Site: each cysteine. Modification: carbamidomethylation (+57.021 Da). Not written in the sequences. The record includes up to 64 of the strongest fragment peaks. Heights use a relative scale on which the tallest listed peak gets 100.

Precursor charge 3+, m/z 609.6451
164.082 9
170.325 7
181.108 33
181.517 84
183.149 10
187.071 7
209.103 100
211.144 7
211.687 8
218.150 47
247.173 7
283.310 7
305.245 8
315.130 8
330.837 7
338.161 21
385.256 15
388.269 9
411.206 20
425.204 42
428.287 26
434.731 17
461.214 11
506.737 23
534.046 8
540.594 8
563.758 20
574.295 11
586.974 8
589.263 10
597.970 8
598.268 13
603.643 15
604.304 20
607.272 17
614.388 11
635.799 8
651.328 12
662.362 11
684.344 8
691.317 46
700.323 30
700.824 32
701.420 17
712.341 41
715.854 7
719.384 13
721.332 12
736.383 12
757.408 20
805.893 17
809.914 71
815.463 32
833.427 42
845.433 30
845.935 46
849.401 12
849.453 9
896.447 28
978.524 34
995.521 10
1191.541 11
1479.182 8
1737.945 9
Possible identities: {"HAFGLGEHYNSVSPLAK": "99%"}
Precursor error: +1.3 ppm
Explained intensity: 62%
Backbone bonds with an ion: 11 of 16
Source protein: OTU domain-containing protein (CHLRE_01g028550v5, A0A2K3E6J5)
Residues: 354-370
Protein's organism: Chlamydomonas reinhardtii
Residues whose order the peaks leave open: G4-L5, G6-E7, V12-S13, P14-L15, A16-K17
What each peak is:
181.108  a2
183.149  internal PL-28
187.071  internal GE
209.103  b2
211.144  internal PL
218.150  y2
338.161  b3-18
425.204  b8^2
428.287  y4
506.737  b9^2
563.758  b10^2
598.268  b11-18^2
603.643  parent-18^3
607.272  b11^2
614.388  y6
651.328  y12^2
684.344  a7
691.317  b13-18^2
700.323  b13^2
700.824  b13^2 13C
701.420  y7
712.341  b7
736.383  y14^2
809.914  y15^2
815.463  y8
845.433  y16^2
845.935  y16^2 13C
849.401  b8
978.524  y9

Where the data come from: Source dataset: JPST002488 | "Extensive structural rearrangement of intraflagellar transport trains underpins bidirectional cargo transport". This sample is of Chlamydomonas reinhardtii origin. Experimental condition: strain: CC-4422 (dhc1b-3, mt+); genotype: dhc1b-3 temperature-sensitive dynein-2 heavy chain mutant; material: cilia; treatment: 34 °C for 10 hours, in situ DSSO cross-linking; medium: Tris-acetate-phosphate (TAP); extract: DSSO cross-linked peptides, size exclusion chromatography fraction; fraction: SEC C4. Peptides were produced with trypsin as the protease. Tandem mass spectra were obtained on Orbitrap Eclipse.